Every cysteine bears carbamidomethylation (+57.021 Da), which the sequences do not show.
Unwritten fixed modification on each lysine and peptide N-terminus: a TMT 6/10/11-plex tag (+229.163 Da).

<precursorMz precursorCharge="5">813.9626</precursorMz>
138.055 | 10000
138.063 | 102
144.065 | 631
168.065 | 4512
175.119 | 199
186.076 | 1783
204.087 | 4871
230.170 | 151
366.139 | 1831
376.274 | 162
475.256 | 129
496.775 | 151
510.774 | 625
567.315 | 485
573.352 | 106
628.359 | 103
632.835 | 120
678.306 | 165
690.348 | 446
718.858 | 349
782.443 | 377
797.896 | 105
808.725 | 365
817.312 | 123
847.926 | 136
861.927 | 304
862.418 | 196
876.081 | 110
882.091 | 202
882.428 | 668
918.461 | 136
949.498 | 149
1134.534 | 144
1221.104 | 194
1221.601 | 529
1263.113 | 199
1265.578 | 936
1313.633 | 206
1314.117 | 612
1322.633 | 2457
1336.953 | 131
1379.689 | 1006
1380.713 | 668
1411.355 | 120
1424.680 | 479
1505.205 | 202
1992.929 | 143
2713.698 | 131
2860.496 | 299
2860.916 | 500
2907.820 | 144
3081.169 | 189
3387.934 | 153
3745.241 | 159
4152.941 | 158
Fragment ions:
m/z 175.12: y1
m/z 949.50: b7
m/z 475.26: b7++
m/z 510.77: b8++
m/z 567.32: b9++
m/z 632.84: b10++
m/z 1379.69: b11
m/z 690.35: b11++
m/z 718.86: b12++
m/z 797.90: b14++
m/z 861.93: b15++
m/z 918.46: b16++
m/z 138.06: HexNAc fragment oxonium
m/z 144.07: HexNAc fragment oxonium
m/z 168.07: HexNAc-2H2O oxonium
m/z 186.08: HexNAc-H2O oxonium
m/z 204.09: HexNAc oxonium
m/z 366.14: HexHexNAc oxonium
m/z 882.09: Y1+++
m/z 1221.10: Y0++
m/z 1322.63: Y1++
m/z 1505.21: Y3++
m/z 230.17: cleaved tag
m/z 882.43: Y1+++ 13C
m/z 1221.60: Y0++ 13C
Hits:
  YRGTAGNALMDGASQLMGEN[Glycan:HexNAc4Hex5]R via the M+2 peak, good
Theoretical neutral mass: 4062.7606 Da; Matched intensity: 81%; Protein: Fibrinogen beta chain (FGB, P02675); Taxon: Homo sapiens

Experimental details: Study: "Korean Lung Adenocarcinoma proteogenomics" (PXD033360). Sample organism: Homo sapiens. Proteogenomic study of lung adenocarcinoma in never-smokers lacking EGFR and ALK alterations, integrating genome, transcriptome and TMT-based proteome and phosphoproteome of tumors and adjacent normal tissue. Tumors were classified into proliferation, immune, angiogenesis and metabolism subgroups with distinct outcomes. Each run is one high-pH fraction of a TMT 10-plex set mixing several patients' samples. Sample details: material: lung tissue; clinical group: never-smoker lung adenocarcinoma without EGFR or ALK alteration; extract: tryptic peptides, high-pH reversed-phase fraction, global proteome; fraction: 13. Digestion: trypsin. The measurements used Q Exactive as the mass spectrometer and HCD for fragmentation.